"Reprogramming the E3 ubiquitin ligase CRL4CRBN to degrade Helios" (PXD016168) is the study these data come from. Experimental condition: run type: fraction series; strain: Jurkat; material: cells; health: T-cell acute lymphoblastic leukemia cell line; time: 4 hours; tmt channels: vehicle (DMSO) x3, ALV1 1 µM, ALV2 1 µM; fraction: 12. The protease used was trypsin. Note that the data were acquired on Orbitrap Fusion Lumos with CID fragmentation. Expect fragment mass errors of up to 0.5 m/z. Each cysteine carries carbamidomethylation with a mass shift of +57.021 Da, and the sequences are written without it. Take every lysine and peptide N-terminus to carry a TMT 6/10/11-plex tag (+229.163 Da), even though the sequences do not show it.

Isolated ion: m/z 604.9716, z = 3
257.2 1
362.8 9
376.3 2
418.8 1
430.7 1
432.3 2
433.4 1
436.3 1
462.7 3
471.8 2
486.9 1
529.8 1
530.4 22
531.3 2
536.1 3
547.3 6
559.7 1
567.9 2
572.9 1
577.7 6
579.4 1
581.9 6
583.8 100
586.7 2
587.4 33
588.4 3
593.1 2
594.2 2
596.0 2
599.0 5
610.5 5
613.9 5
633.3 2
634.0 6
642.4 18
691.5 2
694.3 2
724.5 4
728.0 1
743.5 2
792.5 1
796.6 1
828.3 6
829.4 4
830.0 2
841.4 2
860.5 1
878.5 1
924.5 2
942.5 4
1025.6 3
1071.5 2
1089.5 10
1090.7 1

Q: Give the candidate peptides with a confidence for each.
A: SDDM(+15.99)FTFHGPGK
P(correct): 0.99

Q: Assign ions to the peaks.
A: y4 (587.4), y3 (530.4), b9++ (642.4), b7 (1089.5), y5++ (362.8), b3 (547.3), b8++ (613.9), y5 (724.5), b6 (942.5), b6-H2O++ (462.7), y4 13C (588.4), b6++ (471.8), b6-H2O (924.5), b2 (432.3), y1 (376.3), y3 13C (531.3), b7 13C (1090.7)

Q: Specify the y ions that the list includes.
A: y1, y3, y4 and y5.